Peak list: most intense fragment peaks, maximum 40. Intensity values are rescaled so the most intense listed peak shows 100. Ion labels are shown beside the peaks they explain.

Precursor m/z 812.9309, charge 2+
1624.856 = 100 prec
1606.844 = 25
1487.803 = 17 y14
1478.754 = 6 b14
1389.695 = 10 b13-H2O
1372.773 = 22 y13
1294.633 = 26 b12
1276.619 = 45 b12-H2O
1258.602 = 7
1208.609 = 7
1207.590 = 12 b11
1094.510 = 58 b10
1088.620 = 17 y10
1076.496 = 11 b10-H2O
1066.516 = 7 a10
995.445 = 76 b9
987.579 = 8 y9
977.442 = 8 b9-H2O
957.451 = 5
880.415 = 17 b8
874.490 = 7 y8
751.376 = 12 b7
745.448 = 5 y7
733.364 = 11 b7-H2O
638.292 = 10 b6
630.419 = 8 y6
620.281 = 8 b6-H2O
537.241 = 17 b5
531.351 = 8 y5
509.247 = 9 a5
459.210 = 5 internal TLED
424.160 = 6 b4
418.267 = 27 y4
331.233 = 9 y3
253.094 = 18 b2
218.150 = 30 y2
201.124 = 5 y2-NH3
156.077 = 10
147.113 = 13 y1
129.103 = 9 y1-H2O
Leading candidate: HN(+0.98)GNITLEDVISIAK, probability 99%
Modified residues: deamidation on N2 | Chemical formula: C70H117N19O25 | Intensity explained: 92% | Cleavages seen: 13 of 14 | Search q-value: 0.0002 | Observed mass: 1623.847 Da | Order not fixed by the main ion series: G3-N4

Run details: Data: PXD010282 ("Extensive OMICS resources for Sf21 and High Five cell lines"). Species in the dataset: Spodoptera frugiperda and Trichoplusia ni. Conditions of this sample: strain: High Five; material: cells; extract: tryptic peptides, high pH reversed-phase prefractionated; method: MaxQuant Andromeda peak list, HCD FTMS. enzyme=trypsin. The software merged each recognised isotope cluster into one peak at charge 1.